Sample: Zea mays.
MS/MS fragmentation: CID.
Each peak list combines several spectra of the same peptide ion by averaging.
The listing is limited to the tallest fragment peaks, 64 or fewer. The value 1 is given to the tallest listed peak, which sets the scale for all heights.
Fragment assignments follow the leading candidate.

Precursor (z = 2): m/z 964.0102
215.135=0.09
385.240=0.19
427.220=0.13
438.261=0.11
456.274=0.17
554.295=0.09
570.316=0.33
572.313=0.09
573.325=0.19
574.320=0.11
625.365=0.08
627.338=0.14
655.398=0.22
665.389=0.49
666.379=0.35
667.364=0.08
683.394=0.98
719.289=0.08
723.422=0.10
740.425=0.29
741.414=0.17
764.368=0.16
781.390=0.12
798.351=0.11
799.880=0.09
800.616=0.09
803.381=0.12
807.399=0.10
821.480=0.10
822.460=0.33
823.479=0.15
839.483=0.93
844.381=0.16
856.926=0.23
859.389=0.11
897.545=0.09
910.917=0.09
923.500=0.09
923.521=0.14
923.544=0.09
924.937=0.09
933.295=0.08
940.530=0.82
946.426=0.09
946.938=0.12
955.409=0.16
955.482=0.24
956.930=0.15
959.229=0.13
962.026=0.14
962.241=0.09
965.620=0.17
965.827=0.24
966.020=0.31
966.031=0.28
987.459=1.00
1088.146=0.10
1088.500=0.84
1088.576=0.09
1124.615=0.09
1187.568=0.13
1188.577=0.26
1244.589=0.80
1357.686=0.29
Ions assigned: 573.33 [y5] | 803.38 [y7 +N(+0.98)D] | 987.46 [y9 +PS] | 1088.50 [y10 +T] | 1187.57 [y11 +V] | 1244.59 [y12 +G] | 1357.69 [y13 +L] | 807.40 [y16++ +AAN] | 856.93 [y17++ +V] | 215.14 [b2 +TI] | 385.24 [b4 +VA] | 456.27 [b5 +A] | 570.32 [b6 +N] | 683.39 [b7 +L] | 740.43 [b8 +G] | 839.48 [b9 +V] | 940.53 [b10 +T] | 1124.62 [b12 +PS] | 438.26 [b5-H2O] | 665.39 [b7-H2O] | 666.38 [b7-NH3] | 821.48 [b9-H2O] | 822.46 [b9-NH3] | 923.52 [b10-NH3] | 655.40 [a7] | 955.48 [precursor-NH3++] | 574.32 [y5 isotope]
Likeliest peptide: TIVAANLGVTPSN(+0.98)DGEVIR, 0.99
Explained intensity: 67%
Cleavages seen: 11 of 18
Residues whose order the peaks leave open: T1-I2, P11-S12, N13-D14, G15-R19